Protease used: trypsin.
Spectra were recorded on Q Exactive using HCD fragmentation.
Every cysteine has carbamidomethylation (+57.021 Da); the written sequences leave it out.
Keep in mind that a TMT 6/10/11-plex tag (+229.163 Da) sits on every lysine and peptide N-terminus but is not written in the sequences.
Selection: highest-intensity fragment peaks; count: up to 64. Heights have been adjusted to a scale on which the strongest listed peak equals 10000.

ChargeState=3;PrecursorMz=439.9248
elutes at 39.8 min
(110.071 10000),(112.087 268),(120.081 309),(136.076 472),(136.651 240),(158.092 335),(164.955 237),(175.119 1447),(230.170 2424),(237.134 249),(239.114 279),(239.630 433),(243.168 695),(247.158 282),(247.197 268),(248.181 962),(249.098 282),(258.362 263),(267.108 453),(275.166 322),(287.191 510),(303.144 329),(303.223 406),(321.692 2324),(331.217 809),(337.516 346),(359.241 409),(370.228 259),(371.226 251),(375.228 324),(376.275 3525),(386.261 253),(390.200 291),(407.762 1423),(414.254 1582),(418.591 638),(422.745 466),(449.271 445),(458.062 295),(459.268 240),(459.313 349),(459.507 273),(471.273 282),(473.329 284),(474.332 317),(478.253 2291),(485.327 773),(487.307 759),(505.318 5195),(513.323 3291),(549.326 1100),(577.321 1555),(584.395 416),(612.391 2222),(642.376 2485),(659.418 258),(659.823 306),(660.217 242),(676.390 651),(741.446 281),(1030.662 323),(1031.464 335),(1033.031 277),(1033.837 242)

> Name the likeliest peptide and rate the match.
1. TM(+15.99)VVHEK, secure

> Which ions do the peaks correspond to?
[(110.071, "Imm-H"), (505.318, "y2+"), (376.275, "y1+"), (513.323, "b3-CH4SO+"), (642.376, "y3+"), (230.170, "tag ion"), (321.692, "y3++"), (478.253, "b2+"), (612.391, "b4-CH4SO+"), (414.254, "b2-CH4SO+"), (577.321, "b3+"), (549.326, "a3+"), (331.217, "b1+"), (487.307, "y2-H2O+"), (676.390, "b4+"), (418.591, "prec-CH4SO+++"), (267.108, "internal HE"), (303.223, "a1+"), (249.098, "internal HE-H2O"), (741.446, "y4+"), (239.114, "internal HE-CO"), (371.226, "y4++"), (237.134, "internal VH")]